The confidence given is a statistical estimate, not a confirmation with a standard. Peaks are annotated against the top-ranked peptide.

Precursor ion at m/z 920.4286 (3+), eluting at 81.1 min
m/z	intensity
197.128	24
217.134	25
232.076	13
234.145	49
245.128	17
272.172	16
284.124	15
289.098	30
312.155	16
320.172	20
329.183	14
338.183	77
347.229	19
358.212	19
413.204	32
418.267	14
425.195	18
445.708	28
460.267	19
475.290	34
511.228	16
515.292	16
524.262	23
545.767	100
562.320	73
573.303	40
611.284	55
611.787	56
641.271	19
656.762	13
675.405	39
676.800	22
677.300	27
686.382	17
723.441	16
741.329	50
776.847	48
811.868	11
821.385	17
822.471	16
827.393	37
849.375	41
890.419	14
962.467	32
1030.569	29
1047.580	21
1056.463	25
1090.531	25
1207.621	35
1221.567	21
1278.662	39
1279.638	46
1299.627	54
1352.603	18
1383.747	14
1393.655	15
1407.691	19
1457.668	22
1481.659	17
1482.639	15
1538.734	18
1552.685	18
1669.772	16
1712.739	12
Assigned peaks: 234.145: y2 | 347.229: y3 | 418.267: y4 | 475.290: y5 | 562.320: y6 | 675.405: y7 | 822.471: y8 | 460.267: y9²⁺ | 1047.580: y10 | 1207.621: y11 | 1278.662: y12 | 1407.691: y13 | 1538.734: y14 | 1669.772: y15 | 338.183: b3 | 524.262: b4 | 849.375: b7 | 425.195: b7²⁺ | 962.467: b8 | 1090.531: b9 | 545.767: b9²⁺ | 1221.567: b10 | 611.284: b10²⁺ | 1352.603: b11 | 676.800: b11²⁺ | 1481.659: b12 | 741.329: b12²⁺ | 1552.685: b13 | 776.847: b13²⁺ | 1030.569: y10-NH3 | 515.292: y10-H2O²⁺ | 890.419: y16-H2O²⁺ | 320.172: b3-H2O | 821.385: a7 | 217.134: int(PF-CO) | 232.076: int(AC[Carbamidomethyl]) | 245.128: int(PF) | 289.098: int(C[Carbamidomethyl]Q) | 329.183: int(LSGA) | 358.212: int(PFL) | 573.303: int(PFLSGA) | 611.787: b10²⁺ M+1 | 677.300: b11²⁺ M+1
Candidates, best first:
  SIHWMGHIQMMEAC[Carbamidomethyl]QPFLSGAISK (prob. 90%)
Chemical formula: C121H187N33O33S4 | Monoisotopic mass: 2758.2852 Da | Source protein: Vitamin B12-dependent ribonucleotide reductase (MXAN_2925, Q1D887) | Location: 647-670 | Protein's organism: Myxococcus xanthus | Measured neutral mass: 2758.264 Da

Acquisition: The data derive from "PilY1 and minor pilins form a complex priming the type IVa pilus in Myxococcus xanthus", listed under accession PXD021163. Material from Myxococcus xanthus DK 1622 was analysed. Sample details: strain: DK1622 derivative. Enzymatic digestion was performed using trypsin. Instrument for these spectra: Q Exactive.